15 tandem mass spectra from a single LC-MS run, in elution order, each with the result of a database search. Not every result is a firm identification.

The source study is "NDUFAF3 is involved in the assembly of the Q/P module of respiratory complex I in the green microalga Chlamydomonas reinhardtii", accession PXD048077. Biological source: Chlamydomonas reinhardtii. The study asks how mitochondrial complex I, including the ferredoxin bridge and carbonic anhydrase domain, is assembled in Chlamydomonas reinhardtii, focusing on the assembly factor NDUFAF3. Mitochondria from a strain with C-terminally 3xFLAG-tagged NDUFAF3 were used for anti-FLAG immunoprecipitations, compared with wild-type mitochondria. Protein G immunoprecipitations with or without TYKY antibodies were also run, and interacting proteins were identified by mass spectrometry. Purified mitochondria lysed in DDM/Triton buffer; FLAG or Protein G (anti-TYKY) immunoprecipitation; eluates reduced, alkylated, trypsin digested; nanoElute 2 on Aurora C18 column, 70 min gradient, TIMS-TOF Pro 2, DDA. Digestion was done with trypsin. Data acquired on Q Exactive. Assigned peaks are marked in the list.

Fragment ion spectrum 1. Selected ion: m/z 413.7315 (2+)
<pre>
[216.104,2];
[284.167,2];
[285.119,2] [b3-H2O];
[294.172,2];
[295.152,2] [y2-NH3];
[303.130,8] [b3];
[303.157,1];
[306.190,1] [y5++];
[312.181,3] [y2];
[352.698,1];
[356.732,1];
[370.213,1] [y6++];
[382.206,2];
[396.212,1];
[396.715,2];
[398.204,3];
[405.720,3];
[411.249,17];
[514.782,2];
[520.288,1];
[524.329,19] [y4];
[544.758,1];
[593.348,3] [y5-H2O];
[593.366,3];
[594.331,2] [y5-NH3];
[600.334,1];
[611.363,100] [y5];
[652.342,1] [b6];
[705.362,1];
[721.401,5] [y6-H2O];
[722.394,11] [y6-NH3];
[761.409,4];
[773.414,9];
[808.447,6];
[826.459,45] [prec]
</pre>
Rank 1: SQSVLHR - 55%; else QSSVLHR - 15%; else something unlisted - 30%
The order of two neighbouring residues is in doubt.

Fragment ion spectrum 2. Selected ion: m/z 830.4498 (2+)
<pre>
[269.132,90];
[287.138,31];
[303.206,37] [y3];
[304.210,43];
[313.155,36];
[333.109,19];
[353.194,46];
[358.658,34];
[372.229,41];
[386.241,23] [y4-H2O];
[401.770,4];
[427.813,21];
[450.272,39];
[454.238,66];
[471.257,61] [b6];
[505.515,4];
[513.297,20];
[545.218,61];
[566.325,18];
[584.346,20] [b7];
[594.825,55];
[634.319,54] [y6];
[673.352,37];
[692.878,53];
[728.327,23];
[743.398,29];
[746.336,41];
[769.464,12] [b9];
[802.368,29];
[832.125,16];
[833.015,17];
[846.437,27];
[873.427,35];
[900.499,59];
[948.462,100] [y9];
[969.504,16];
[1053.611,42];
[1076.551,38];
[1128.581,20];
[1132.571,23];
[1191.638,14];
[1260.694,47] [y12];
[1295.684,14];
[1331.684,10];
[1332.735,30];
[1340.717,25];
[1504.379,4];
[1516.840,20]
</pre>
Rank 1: GSALAAIKGEKDDTVGK - 90%
Formula: C70H122N20O26 | Cleavages seen: 7 of 16

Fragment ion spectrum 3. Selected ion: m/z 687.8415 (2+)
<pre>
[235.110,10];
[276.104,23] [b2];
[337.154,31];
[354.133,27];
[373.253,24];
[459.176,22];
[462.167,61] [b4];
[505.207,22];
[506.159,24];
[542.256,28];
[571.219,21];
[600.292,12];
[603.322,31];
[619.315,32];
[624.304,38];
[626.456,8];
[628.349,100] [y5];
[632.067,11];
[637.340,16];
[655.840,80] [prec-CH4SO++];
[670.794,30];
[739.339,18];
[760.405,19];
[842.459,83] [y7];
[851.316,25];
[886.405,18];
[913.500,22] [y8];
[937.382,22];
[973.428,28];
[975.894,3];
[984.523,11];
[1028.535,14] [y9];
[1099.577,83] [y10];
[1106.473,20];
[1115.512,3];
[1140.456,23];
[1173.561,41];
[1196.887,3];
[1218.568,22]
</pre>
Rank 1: M(ox)QADATLPVEQR - 90%
Formula: C56H95N17O21S | Cleavages seen: 5 of 11

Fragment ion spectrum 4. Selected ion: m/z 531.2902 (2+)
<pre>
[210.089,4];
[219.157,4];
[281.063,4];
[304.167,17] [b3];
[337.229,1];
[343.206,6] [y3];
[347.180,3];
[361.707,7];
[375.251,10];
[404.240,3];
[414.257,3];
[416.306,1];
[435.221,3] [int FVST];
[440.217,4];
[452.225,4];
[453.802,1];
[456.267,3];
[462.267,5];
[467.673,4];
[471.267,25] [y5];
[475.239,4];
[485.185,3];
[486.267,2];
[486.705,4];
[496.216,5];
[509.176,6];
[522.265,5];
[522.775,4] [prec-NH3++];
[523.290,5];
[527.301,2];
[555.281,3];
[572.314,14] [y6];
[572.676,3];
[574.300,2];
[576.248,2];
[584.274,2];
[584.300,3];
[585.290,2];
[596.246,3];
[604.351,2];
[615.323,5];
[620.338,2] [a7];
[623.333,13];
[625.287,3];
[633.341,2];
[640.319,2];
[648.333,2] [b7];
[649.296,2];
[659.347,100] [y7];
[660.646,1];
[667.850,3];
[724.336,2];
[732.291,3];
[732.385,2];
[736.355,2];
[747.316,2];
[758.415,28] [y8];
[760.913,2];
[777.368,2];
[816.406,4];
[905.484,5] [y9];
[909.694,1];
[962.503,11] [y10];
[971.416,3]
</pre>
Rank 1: VGFVSTGAPAR - 99%
Formula: C47H76N14O14 | Cleavages seen: 8 of 10

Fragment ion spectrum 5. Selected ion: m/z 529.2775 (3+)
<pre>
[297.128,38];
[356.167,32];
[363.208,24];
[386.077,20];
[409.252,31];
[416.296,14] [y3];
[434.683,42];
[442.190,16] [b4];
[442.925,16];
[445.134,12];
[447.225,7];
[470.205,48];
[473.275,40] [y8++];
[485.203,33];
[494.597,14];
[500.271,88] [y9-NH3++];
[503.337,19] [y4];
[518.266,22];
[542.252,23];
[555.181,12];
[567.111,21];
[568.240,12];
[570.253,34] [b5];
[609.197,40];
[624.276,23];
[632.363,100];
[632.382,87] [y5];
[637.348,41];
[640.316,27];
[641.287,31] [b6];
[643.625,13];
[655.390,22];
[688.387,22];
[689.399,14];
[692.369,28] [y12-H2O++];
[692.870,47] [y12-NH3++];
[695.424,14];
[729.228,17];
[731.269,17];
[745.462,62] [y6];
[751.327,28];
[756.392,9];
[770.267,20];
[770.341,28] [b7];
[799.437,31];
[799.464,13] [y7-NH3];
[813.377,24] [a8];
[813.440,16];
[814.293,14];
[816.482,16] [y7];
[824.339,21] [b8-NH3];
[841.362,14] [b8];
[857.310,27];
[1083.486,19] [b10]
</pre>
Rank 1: SPEQQAEALESLRK - 98%
Formula: C66H112N20O25 | Cleavages seen: 8 of 13

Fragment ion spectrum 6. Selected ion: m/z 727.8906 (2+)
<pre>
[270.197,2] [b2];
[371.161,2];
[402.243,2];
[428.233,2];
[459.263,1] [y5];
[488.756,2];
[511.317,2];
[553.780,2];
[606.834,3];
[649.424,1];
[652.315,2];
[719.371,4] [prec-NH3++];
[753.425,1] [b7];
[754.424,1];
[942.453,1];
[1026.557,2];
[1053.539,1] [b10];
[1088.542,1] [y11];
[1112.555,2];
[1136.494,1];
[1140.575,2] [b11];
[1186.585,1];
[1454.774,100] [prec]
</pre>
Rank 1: RIPSGELWGGSPAK - 90%
Formula: C65H103N19O19 | Cleavages seen: 6 of 13

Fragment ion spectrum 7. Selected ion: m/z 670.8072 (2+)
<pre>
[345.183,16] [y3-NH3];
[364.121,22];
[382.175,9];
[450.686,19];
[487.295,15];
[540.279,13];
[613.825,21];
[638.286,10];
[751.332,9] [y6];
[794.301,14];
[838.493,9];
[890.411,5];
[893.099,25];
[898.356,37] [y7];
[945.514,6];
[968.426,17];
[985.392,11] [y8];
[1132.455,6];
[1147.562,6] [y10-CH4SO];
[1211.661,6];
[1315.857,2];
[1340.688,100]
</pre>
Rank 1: ELLSM(ox)EEMNTK - 50%; else ELLSMEEM(ox)NTK - 40%
The doubt is over which residue is modified.

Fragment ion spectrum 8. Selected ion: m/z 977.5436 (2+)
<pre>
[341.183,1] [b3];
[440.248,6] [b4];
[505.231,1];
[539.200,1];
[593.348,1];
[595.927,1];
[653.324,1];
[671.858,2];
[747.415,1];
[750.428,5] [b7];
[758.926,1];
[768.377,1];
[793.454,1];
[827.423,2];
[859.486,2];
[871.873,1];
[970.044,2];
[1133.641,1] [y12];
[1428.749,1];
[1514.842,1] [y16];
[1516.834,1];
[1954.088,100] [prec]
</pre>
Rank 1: KPDVPVNAGQVVPAPPAAAR - 60%; else something unlisted - 40%

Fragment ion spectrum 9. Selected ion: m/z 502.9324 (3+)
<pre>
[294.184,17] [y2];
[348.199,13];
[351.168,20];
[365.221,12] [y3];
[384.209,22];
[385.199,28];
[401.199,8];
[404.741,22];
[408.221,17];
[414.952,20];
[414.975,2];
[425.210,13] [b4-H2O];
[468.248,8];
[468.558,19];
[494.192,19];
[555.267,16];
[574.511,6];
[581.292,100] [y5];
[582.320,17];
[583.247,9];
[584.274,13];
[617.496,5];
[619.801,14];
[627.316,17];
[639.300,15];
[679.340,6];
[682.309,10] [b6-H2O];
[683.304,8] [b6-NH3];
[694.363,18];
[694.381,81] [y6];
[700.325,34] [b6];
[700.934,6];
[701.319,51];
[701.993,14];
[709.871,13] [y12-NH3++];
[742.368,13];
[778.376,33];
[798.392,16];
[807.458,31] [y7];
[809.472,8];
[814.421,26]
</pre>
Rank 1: AKNEQELLSEAFK - 90%
Formula: C66H107N17O23 | Cleavages seen: 5 of 12

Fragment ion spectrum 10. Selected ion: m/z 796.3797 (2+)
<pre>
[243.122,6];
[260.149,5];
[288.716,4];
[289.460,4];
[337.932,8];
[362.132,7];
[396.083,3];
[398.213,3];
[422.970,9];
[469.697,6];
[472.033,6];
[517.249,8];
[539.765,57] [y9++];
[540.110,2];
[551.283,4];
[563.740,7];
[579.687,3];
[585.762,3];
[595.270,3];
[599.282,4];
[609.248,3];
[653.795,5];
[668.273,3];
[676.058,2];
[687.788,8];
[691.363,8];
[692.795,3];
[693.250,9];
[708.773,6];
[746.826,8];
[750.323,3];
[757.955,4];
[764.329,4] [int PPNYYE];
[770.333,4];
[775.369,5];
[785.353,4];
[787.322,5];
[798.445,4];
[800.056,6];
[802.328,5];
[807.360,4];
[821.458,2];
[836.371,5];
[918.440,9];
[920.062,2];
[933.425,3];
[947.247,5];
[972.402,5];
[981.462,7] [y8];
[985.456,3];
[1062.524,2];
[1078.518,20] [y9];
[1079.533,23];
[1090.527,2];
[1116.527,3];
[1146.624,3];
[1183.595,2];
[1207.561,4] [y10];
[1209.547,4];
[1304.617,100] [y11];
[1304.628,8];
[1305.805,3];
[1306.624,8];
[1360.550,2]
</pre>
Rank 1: TWPEPPNYYEAPK - 90%
Formula: C76H102N16O22 | Cleavages seen: 4 of 12

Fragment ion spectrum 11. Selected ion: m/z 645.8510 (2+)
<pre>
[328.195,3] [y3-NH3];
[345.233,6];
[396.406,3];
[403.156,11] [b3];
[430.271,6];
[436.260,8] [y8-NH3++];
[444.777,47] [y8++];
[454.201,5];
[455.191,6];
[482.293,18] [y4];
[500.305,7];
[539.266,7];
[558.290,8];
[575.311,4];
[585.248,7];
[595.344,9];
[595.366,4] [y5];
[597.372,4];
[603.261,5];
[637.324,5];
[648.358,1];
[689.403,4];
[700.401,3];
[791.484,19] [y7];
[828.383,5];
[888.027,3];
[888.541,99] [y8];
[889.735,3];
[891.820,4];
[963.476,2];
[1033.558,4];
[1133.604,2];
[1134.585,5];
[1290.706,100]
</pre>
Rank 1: (pyro)-QYQPPVIHLGR - 90%
Formula: C60H91N17O15 | Cleavages seen: 4 of 10

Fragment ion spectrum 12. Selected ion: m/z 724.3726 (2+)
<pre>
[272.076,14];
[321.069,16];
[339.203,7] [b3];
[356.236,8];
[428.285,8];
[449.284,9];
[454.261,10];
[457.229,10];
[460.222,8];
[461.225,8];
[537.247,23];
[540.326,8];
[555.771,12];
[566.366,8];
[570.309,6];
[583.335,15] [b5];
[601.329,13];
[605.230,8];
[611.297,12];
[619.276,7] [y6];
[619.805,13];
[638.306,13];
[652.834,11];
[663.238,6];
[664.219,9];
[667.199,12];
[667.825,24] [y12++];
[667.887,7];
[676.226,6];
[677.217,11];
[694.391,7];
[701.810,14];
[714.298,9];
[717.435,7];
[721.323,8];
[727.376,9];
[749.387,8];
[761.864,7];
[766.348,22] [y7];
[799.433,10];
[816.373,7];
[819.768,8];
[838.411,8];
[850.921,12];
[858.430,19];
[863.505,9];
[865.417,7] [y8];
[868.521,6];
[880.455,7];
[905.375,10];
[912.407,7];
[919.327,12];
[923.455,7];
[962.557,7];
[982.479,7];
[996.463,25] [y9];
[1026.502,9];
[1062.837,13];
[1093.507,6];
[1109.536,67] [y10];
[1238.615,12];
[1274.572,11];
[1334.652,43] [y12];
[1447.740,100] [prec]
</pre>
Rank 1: LPQLMVFDASGNR - 99%
Formula: C63H102N18O19S | Cleavages seen: 6 of 12

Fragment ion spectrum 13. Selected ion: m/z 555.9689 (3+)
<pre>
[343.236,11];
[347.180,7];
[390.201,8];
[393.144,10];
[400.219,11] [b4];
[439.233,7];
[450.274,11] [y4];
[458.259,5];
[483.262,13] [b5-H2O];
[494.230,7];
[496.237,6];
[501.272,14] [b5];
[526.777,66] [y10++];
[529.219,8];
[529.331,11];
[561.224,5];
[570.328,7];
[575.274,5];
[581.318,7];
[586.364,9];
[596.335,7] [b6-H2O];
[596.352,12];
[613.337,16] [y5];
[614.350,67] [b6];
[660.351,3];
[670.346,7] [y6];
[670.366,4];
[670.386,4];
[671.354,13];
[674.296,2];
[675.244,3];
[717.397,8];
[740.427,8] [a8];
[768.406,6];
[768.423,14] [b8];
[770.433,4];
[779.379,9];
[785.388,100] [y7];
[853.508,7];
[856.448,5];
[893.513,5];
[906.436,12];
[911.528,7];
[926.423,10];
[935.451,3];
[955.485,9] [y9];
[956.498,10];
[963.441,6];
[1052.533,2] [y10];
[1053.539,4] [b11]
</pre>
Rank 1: KDGVTLPGIDGYFGVK - 99%
Formula: C77H120N18O23 | Cleavages seen: 9 of 15

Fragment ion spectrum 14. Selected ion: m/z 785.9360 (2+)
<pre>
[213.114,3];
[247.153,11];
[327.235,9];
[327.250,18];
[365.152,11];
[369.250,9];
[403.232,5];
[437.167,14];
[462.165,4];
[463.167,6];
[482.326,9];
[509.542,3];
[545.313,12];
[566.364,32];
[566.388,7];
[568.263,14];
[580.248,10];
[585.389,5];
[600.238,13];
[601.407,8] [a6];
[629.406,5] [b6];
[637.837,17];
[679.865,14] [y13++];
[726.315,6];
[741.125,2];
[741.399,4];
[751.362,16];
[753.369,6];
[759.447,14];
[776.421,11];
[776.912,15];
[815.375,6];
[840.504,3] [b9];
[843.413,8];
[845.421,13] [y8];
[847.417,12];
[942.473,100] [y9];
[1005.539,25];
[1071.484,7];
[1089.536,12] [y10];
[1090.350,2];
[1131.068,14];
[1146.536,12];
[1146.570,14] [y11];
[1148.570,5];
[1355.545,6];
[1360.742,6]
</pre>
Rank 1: VILVGFPGGPVC(cam)VEK - 90%
Formula: C73H119N17O19S | Cleavages seen: 6 of 14

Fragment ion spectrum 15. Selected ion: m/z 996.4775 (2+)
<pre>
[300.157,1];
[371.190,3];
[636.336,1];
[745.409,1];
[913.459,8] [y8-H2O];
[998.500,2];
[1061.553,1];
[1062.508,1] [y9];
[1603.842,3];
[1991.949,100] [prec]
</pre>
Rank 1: (pyro)-QFASRLDEMEELLTGNR - 60%; else something unlisted - 40%